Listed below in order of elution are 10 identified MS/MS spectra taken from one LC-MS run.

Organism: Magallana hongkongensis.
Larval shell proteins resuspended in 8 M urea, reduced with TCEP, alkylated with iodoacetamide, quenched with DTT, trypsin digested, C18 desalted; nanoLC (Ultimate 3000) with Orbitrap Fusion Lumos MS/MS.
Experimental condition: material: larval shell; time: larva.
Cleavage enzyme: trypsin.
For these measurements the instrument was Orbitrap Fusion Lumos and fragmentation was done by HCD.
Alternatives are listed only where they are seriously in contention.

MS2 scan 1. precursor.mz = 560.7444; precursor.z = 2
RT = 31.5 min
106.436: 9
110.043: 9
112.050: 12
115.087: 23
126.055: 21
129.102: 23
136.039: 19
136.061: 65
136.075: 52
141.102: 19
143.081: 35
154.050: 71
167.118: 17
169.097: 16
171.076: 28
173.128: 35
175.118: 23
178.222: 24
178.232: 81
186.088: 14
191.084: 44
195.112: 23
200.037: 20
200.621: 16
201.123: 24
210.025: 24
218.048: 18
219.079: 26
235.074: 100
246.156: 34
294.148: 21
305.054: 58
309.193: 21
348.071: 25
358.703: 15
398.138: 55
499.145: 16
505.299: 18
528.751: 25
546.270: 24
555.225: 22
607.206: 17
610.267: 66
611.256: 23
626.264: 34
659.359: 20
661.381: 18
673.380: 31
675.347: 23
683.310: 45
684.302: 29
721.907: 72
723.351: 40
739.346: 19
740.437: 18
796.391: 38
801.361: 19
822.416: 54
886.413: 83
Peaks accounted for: 235.07 [b2+], 886.41 [y7+], 610.27 [y5+], 398.14 [b3+], 822.42 [y7-CH4SO+], 136.08 [Y immonium], 723.35 [y6+], 171.08 [b2-CH4SO+], 546.27 [y5-CH4SO+], 129.10 [y1-H2O+], 294.15 [y2+]
Putative IDs:
  SM[Oxidation]YIANMM[Oxidation]K [strong, 90%]
  SM[Oxidation]YIANM[Oxidation]MK [very weak, 10%]
Localization is not certain.
Monoisotopic mass: 1119.4763 Da
Share of listed intensity explained: 29%
Bond coverage: 4 of 8
Observed mass: 1119.474 Da

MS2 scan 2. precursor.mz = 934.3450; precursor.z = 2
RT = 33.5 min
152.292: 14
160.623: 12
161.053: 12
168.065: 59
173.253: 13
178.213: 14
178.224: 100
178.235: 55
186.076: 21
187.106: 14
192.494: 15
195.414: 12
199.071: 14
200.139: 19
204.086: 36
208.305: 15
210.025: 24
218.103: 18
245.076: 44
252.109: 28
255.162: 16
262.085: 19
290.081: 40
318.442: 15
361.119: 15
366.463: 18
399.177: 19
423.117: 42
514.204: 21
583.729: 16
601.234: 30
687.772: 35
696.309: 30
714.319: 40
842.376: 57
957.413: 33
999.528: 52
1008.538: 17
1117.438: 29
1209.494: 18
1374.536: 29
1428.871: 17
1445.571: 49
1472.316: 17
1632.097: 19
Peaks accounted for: 842.38 [b7+], 1445.57 [b12+], 245.08 [y2-H2O+], 423.12 [y3+], 714.32 [b6+], 687.77 [b11++], 957.41 [b8+], 601.23 [b5+], 696.31 [b6-H2O+], 1117.44 [b9+], 1374.54 [b11+], 252.11 [b2+], 514.20 [b4+], 399.18 [b3+], 361.12 [EAC[Carbamidomethyl] internal]
Putative IDs:
  NHFDSLQDC[Carbamidomethyl]QEAC[Carbamidomethyl]ED [very strong, 99%]
Monoisotopic mass: 1866.6785 Da
Share of listed intensity explained: 41%
Bond coverage: 10 of 14
Observed mass: 1866.675 Da

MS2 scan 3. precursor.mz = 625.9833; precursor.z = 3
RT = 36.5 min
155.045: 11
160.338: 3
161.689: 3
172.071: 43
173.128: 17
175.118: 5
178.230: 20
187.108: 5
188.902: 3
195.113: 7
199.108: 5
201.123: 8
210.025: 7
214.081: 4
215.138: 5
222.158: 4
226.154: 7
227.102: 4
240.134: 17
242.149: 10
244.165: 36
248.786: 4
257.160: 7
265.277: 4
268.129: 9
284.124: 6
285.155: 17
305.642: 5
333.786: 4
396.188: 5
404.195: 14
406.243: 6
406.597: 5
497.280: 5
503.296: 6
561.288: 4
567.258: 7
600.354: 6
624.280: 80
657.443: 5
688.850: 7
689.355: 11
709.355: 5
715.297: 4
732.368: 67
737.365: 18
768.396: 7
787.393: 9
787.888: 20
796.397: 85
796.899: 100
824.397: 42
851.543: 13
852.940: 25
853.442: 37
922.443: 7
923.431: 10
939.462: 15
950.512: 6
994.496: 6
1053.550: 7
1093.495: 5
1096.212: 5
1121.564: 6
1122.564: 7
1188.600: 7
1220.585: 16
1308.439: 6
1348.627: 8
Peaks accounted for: 796.90 [y14++ M+1], 796.40 [y14++], 624.28 [y5+], 732.37 [y13++], 172.07 [b2+], 824.40 [y7+], 853.44 [y15++ M+1], 244.17 [y2+], 852.94 [y15++], 787.89 [y14-NH3++], 737.37 [y6+], 173.13 [IS-CO internal], 285.16 [b3+], 1220.59 [y11+], 939.46 [b9+], 404.20 [y3+], 155.05 [b2-NH3+], 689.36 [y12++ M+1], 242.15 [IQ internal], 787.39 [y14-H2O++], 268.13 [b3-NH3+], 201.12 [IS internal], 257.16 [a3+], 922.44 [b9-NH3+], 567.26 [y4+], 226.15 [y2-H2O+], 1122.56 [b11-H2O+ M+1], 688.85 [y12++], 284.12 [PEG internal], 1121.56 [b11-H2O+], 994.50 [y9+], 396.19 [b4-NH3+], 199.11 [PE-CO internal], 227.10 [PE internal], 561.29 [b11-H2O++]
Putative IDs:
  GNIQSRPEGISLGYC[Carbamidomethyl]PK [very strong, 99%]
Monoisotopic mass: 1874.9309 Da
Share of listed intensity explained: 78%
Bond coverage: 13 of 16
Observed mass: 1874.928 Da

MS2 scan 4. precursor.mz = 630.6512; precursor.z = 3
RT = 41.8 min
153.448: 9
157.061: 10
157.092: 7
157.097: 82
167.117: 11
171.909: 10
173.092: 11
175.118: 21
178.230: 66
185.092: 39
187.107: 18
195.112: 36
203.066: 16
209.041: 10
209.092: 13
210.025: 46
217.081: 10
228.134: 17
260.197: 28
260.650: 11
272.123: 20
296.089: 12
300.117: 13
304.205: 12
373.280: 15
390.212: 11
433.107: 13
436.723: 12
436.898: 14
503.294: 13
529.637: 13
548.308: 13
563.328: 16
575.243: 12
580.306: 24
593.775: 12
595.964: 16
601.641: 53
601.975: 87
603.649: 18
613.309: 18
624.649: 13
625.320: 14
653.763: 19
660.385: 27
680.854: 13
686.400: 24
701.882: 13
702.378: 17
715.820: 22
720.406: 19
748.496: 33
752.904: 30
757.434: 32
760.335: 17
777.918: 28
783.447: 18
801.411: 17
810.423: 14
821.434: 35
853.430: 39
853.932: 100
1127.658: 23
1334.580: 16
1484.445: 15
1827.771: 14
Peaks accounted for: 601.98 [y15+++ M+1], 157.10 [a2+], 601.64 [y15+++], 853.43 [y14++], 185.09 [b2+], 821.43 [y14-CH4SO++], 748.50 [y6+], 260.20 [y2+], 1127.66 [y9+], 272.12 [b3+], 702.38 [y11++ M+1], 801.41 [y13-NH3++], 373.28 [y3+], 300.12 [PSD internal], 701.88 [y11++], 624.65 [precursor-H2O+++]
Putative IDs:
  SPSDTM[Oxidation]QNQHYVLLLK [strong, 90%]
Monoisotopic mass: 1888.9353 Da
Share of listed intensity explained: 35%
Bond coverage: 8 of 15
Observed mass: 1888.932 Da

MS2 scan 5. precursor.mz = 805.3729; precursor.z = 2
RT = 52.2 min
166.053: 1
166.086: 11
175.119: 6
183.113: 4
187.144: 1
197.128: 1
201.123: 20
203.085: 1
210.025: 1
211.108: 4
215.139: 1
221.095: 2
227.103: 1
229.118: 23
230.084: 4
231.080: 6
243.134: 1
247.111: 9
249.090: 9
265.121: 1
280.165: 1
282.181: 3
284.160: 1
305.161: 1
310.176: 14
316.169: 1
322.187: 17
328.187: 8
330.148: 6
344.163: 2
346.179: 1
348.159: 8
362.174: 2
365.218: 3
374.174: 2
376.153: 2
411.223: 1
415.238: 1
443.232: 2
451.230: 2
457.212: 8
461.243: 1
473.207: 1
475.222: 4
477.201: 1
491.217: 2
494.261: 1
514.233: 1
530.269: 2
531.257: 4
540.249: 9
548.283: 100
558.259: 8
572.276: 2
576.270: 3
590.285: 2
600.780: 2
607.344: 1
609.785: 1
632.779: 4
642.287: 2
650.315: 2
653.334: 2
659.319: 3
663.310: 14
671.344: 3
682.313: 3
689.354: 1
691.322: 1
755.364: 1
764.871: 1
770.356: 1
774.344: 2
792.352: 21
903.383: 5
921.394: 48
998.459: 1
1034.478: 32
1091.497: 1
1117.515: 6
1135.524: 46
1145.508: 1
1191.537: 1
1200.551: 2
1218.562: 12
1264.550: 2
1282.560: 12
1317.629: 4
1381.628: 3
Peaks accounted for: 548.28 [y4+], 921.39 [y7+], 1135.52 [y9+], 1034.48 [y8+], 229.12 [b2+], 792.35 [y6+], 201.12 [a2+], 322.19 [y2+], 310.18 [b3-H2O+], 663.31 [y5+], 1218.56 [y10-CH4SO+], 1282.56 [y10+], 249.09 [M[Oxidation]T internal], 247.11 [VM[Oxidation] internal], 328.19 [b3+], 457.21 [b4-H2O+], 558.26 [b5-H2O+], 348.16 [VM[Oxidation]T internal], 1117.52 [y9-H2O+], 330.15 [VM[Oxidation]T-H2O internal], 175.12 [y1+], 231.08 [M[Oxidation]T-H2O internal], 903.38 [y7-H2O+], 632.78 [y10-H2O++], 475.22 [b4+], 211.11 [b2-H2O+], 1317.63 [y11-CH4SO+], 531.26 [y4-NH3+], 1381.63 [y11+], 682.31 [y11-H2O++], 671.34 [b6-H2O+], 576.27 [b5+], 659.32 [y11-CH4SO++], 362.17 [M[Oxidation]TL internal], 374.17 [PEF internal], 1264.55 [y10-H2O+], 491.22 [M[Oxidation]TLE internal], 221.10 [M[Oxidation]T-CO internal], 344.16 [M[Oxidation]TL-H2O internal], 774.34 [y6-H2O+], 530.27 [y4-H2O+], 451.23 [y3+], 461.24 [VM[Oxidation]TL internal], 197.13 [TL-H2O internal], 215.14 [TL internal], 689.35 [b6+], 411.22 [b4-CH4SO+], 227.10 [PE internal], 346.18 [VVM[Oxidation] internal], 691.32 [y11++], 305.16 [y2-NH3+], 187.14 [TL-CO internal], 243.13 [LE internal]
Putative IDs:
  EVVM[Oxidation]TLEEDPEFR [very strong, 99%]
Monoisotopic mass: 1608.7341 Da
Share of listed intensity explained: 87%
Bond coverage: 11 of 12
Observed mass: 1608.731 Da

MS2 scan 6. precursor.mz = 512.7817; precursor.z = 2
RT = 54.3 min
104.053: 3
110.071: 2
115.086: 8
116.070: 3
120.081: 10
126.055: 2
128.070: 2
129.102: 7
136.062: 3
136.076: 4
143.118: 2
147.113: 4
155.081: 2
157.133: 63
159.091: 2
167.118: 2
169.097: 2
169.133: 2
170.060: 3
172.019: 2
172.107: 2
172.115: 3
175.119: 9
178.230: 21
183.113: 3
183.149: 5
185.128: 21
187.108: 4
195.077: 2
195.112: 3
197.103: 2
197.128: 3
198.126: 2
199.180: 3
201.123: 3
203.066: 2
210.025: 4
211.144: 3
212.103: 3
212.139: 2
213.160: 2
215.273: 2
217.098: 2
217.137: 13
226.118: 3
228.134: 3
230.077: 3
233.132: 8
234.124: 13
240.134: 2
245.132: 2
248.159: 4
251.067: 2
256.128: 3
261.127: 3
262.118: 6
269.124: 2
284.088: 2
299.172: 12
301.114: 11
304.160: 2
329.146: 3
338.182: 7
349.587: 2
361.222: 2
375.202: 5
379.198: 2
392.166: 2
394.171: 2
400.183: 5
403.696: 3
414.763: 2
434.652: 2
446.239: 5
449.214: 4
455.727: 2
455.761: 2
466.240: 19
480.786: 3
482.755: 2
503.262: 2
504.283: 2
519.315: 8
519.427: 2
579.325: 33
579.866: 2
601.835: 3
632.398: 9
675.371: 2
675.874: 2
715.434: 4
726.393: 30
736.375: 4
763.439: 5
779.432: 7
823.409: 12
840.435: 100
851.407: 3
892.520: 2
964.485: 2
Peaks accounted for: 840.44 [y6+], 157.13 [a2+], 579.33 [y4+], 726.39 [y5+], 185.13 [b2+], 466.24 [y3+], 234.12 [NF-CO internal], 823.41 [y6-NH3+], 299.17 [b3+], 120.08 [F immonium], 175.12 [y1+], 338.18 [y2+], 262.12 [NF internal], 446.24 [b4+], 375.20 [INF internal], 136.08 [Y immonium], 449.21 [y3-NH3+], 228.13 [IN internal], 503.26 [NFLQ internal], 167.12 [b2-H2O+]
Putative IDs:
  AINFLQYR [very strong, 99%]
Monoisotopic mass: 1023.5502 Da
Share of listed intensity explained: 57%
Bond coverage: 6 of 7
Observed mass: 1023.549 Da

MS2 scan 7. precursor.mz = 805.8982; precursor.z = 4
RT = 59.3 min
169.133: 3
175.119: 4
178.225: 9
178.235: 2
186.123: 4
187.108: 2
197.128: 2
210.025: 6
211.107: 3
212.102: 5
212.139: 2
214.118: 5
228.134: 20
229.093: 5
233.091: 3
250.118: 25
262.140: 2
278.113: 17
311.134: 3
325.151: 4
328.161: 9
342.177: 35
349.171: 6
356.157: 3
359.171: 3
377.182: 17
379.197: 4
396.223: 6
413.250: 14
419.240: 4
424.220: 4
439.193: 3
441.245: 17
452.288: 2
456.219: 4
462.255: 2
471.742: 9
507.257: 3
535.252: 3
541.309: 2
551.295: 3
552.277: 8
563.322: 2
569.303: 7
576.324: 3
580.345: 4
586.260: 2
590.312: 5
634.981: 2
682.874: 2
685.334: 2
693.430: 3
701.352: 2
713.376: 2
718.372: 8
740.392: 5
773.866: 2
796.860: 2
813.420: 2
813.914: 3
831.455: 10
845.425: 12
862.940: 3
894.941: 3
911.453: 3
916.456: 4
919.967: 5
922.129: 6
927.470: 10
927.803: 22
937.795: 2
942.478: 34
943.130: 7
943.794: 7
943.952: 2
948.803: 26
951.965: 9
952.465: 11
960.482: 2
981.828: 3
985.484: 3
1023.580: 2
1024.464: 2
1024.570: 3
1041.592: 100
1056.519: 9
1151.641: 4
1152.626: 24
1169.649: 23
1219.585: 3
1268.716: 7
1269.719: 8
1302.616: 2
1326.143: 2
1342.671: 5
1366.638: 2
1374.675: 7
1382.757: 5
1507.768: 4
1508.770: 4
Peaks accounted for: 942.48 [y8+], 948.80 [y24+++], 250.12 [a2+], 278.11 [b2+], 377.18 [b3+], 845.43 [y7+], 471.74 [y8++], 1056.52 [y9+], 175.12 [y1+], 456.22 [b4-H2O+], 419.24 [y3+], 916.46 [y23+++], 981.83 [y25+++], 359.17 [b3-H2O+], 1219.59 [y10+], 713.38 [PPSFQR internal], 1302.62 [y11-CH4SO+]
Putative IDs:
  NYVPPSFQRPLKGQQNM[Oxidation]YNPPSNQPFR [strong, 90%]
Monoisotopic mass: 3219.5672 Da
Share of listed intensity explained: 24%
Bond coverage: 9 of 26
Observed mass: 3219.564 Da

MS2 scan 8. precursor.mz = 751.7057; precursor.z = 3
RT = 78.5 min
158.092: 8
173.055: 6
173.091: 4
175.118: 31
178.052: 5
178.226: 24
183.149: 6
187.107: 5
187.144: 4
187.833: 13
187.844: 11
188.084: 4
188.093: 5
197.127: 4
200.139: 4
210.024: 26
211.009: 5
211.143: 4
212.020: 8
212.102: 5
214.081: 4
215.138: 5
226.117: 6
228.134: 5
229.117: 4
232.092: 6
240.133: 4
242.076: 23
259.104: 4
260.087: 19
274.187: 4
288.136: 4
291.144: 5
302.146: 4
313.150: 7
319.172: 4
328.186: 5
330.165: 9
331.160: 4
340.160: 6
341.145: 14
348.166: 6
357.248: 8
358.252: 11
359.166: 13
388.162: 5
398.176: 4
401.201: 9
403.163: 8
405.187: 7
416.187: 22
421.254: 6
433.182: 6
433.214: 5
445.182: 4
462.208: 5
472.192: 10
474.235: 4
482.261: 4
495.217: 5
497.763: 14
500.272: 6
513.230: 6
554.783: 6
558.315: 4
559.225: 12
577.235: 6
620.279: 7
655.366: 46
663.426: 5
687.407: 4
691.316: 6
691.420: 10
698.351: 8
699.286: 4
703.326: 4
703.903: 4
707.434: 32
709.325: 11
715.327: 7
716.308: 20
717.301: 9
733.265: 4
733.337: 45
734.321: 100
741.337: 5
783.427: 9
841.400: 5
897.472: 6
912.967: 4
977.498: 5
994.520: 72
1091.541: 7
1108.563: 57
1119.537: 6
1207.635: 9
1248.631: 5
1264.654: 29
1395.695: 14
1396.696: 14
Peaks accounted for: 994.52 [y8+], 1108.56 [y9+], 655.37 [y5+], 175.12 [y1+], 1264.65 [y11+], 242.08 [b3-H2O+], 260.09 [b3+], 1396.70 [y12+ M+1], 1395.70 [y12+], 497.76 [y8++], 341.15 [b4-H2O+], 401.20 [ATLD internal], 783.43 [y6+], 1207.64 [y10+], 330.17 [TLD internal], 158.09 [y1-NH3+], 698.35 [y12++], 403.16 [DVMG internal], 1091.54 [y9-NH3+], 421.25 [y3+], 513.23 [b6-H2O+], 173.06 [b2+], 554.78 [y9++], 232.09 [a3+], 340.16 [PNQ internal], 897.47 [y7+], 977.50 [y8-NH3+], 741.34 [b8-H2O+], 328.19 [y5++], 558.32 [y4+], 288.14 [VMG internal], 274.19 [y2+]
Putative IDs:
  DGSVATLDVMGVNPNQPHFVR [very strong, 99%]
Monoisotopic mass: 2252.1008 Da
Share of listed intensity explained: 43%
Bond coverage: 14 of 20
Observed mass: 2252.095 Da

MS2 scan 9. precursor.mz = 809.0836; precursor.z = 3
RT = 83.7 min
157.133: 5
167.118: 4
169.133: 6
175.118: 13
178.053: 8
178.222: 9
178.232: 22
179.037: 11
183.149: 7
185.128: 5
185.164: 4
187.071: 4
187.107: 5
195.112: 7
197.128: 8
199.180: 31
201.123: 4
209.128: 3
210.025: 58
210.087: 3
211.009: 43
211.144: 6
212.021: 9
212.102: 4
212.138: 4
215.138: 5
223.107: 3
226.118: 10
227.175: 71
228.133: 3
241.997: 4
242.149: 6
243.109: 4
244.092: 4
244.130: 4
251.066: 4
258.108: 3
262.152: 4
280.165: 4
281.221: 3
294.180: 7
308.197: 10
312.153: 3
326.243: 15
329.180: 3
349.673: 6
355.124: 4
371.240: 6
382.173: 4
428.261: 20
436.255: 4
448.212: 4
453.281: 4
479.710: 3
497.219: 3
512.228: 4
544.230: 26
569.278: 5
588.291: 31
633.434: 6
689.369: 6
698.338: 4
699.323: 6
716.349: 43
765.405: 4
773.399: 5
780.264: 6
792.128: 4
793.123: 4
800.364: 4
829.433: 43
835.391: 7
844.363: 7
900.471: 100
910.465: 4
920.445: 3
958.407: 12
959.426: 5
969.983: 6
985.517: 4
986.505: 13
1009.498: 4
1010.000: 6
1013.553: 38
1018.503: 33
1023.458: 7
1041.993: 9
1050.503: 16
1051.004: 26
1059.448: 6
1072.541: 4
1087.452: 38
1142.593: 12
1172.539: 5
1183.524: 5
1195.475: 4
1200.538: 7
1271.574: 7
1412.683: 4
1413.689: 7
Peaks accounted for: 900.47 [y8+], 227.18 [b2+], 716.35 [y6+], 829.43 [y7+], 1013.55 [y9+], 1018.50 [y19-CH4SO++], 588.29 [y5+], 199.18 [a2+], 1051.00 [y19++ M+1], 428.26 [y4+], 1050.50 [y19++], 326.24 [b3+], 175.12 [y1+], 1142.59 [y10+], 308.20 [PPI internal], 1041.99 [y19-NH3++], 197.13 [VP internal], 1413.69 [b13+ M+1], 183.15 [PI-CO internal], 294.18 [VPP internal], 195.11 [PP internal], 699.32 [y6-NH3+], 169.13 [VP-CO internal], 211.14 [PI internal], 633.43 [b6+], 242.15 [IQ internal], 371.24 [y3+], 157.13 [IA-CO internal], 569.28 [PPIGM[Oxidation]G internal], 185.13 [IA internal], 1412.68 [b13+], 244.09 [NE internal], 243.11 [QN internal], 167.12 [PP-CO internal]
Putative IDs:
  LLVPPIGM[Oxidation]GM[Oxidation]QNEIAIQC[Carbamidomethyl]GPVR [very strong, 99%]
Monoisotopic mass: 2424.2327 Da
Share of listed intensity explained: 55%
Bond coverage: 12 of 21
Observed mass: 2424.229 Da

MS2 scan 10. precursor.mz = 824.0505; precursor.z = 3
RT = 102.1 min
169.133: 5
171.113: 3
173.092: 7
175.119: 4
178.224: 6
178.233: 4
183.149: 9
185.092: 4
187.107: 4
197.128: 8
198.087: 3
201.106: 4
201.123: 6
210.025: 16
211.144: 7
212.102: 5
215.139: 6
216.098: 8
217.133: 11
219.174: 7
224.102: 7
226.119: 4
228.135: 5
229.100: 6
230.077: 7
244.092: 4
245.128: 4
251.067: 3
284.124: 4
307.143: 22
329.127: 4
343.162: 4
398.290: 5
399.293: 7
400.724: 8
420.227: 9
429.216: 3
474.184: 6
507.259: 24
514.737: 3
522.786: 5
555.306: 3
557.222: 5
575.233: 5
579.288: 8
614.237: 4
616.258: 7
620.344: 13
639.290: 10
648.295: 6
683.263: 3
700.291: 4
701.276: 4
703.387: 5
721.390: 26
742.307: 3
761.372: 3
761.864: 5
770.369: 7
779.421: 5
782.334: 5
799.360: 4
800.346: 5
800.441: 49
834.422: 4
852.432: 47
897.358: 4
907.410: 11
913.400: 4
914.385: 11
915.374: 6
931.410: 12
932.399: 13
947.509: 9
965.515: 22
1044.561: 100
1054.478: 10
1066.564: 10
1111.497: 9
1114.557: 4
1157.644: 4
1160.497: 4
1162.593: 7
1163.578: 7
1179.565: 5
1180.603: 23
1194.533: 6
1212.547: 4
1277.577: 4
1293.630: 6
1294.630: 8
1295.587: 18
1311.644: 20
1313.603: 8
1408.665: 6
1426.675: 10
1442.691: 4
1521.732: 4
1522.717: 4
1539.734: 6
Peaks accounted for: 852.43 [y7+], 721.39 [y6+], 507.26 [y4+], 1180.60 [y10+], 307.14 [y2+], 965.52 [y8+], 1311.64 [y11+], 620.34 [y5+], 931.41 [b9+], 914.39 [b9-NH3+], 1066.56 [y9+], 947.51 [y8-H2O+], 420.23 [y3+], 1294.63 [y11-NH3+], 173.09 [b2+], 770.37 [y13++], 1163.58 [y10-NH3+], 1162.59 [y10-H2O+], 474.18 [NPMM internal], 1293.63 [y11-H2O+], 1539.73 [y13+], 703.39 [y6-H2O+], 575.23 [PMMNT internal], 800.35 [b8-NH3+], 761.86 [y13-NH3++], 245.13 [y4-H2O++], 701.28 [b7-NH3+], 913.40 [b9-H2O+], 284.12 [b3-NH3+], 834.42 [y7-H2O+], 799.36 [b8-H2O+], 700.29 [b7-H2O+], 1442.69 [y12+], 614.24 [b6-NH3+], 1521.73 [y13-H2O+], 1522.72 [y13-NH3+], 761.37 [y13-H2O++]
Putative IDs:
  ATQDNTSVNPMMNTLMTLSLC[Carbamidomethyl]K [very strong, 99%]
Monoisotopic mass: 2469.1372 Da
Share of listed intensity explained: 41%
Bond coverage: 13 of 21
Observed mass: 2469.130 Da